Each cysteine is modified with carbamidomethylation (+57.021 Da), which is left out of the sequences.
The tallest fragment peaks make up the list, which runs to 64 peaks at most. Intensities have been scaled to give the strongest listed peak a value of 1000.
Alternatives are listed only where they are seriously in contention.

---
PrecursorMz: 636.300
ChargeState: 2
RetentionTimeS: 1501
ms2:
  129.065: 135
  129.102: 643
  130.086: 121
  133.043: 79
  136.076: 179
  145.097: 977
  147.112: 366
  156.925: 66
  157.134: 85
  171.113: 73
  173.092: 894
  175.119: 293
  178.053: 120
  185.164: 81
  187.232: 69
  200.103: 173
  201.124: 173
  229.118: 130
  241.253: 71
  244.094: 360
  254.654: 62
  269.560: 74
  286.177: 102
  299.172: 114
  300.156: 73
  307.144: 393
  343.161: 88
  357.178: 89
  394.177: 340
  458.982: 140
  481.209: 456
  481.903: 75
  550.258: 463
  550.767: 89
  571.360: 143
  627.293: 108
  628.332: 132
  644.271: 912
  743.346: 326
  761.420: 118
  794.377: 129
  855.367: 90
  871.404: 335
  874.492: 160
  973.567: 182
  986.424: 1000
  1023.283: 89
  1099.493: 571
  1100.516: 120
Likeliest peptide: TAIDQVYSSCK - confident
PTMs: only the fixed ones; Molecular formula: C53H86N14O20S; Matched intensity: 72%; Cleavages seen: 9 of 10; Precursor neutral mass: 1270.585 Da; Stretches of unproven order: T1-A2
Peak assignments: 986.424 (y8), 145.097 (a2), 644.271 (y5), 173.092 (b2), 129.102 (y1-H2O), 550.258 (y9++), 481.209 (y4), 307.144 (y2), 147.112 (y1), 244.094 (DQ internal), 394.177 (y3), 871.404 (y7), 743.346 (y6), 136.076 (immonium Y), 201.124 (ID-CO internal), 628.332 (b6), 229.118 (ID internal), 130.086 (y1-NH3), 627.293 (prec-H2O++), 286.177 (b3), 357.178 (IDQ internal), 343.161 (DQV internal), 133.043 (immonium C(cam)), 300.156 (AID internal)

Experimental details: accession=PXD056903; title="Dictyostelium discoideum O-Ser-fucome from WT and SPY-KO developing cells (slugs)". Sample origin: Dictyostelium discoideum. Anti-FOS antibody bead immunoprecipitation from CHAPS lysate, elution with methylfucoside in urea, reduction, alkylation, LysC/trypsin digestion, C18 cleanup; nanoLC 75 min gradient, Q Exactive Plus, stepped HCD, top 20. The digesting enzyme was trypsin. The mass spectrometer used was Q Exactive Plus, with HCD as the fragmentation method.